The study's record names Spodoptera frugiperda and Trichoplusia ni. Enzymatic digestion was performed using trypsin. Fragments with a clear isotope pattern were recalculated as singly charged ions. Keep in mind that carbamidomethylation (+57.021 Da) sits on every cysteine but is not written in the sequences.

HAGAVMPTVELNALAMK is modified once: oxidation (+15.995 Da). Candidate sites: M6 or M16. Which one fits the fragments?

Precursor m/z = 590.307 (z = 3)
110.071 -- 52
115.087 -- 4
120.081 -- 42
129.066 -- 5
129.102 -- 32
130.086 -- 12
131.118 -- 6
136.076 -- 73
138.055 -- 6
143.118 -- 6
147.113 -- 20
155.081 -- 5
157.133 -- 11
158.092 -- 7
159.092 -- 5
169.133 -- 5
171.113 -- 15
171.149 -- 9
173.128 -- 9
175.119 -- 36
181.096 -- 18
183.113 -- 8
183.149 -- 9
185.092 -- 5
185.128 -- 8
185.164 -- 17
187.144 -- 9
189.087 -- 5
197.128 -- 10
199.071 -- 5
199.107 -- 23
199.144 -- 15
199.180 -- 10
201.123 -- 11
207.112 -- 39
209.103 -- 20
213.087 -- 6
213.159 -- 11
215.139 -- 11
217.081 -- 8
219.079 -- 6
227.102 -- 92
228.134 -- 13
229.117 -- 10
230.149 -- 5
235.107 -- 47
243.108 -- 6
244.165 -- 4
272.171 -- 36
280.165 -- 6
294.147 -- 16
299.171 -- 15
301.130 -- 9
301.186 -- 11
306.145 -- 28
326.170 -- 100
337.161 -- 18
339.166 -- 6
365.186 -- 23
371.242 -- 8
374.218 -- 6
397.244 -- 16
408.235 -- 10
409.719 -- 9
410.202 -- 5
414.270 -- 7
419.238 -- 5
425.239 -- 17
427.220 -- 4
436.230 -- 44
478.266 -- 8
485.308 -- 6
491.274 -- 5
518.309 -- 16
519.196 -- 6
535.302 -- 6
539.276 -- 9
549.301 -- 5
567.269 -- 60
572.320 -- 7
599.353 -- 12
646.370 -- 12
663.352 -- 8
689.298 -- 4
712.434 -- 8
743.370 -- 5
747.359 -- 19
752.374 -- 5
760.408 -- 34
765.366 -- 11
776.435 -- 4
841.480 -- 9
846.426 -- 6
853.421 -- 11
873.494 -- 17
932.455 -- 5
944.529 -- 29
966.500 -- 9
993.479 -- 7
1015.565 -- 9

y2 at 294.147, y3 at 365.186 and b6 at 567.269 can be matched with the modification on M16, but not with it on M6. The modification is assigned to M16: HAGAVMPTVELNALAM(+15.99)K.

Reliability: 99%
Fragment ions:
110.07 imm. H
129.10 y1-18
130.09 y1-17
147.11 y1
209.10 b2
228.13 internal GAV
230.15 y2-64
294.15 y2
299.17 internal LNA
301.19 y3-64
337.16 b4
365.19 y3
408.24 a5
414.27 y4-64
427.22 internal PTVE
436.23 b5
478.27 y4
485.31 y5-64
539.28 a6
549.30 y5
567.27 b6
599.35 y6-64
663.35 y6
712.43 y7-64
747.36 b8-18
765.37 b8
776.44 y7
841.48 y8-64
846.43 b9-18
993.48 b10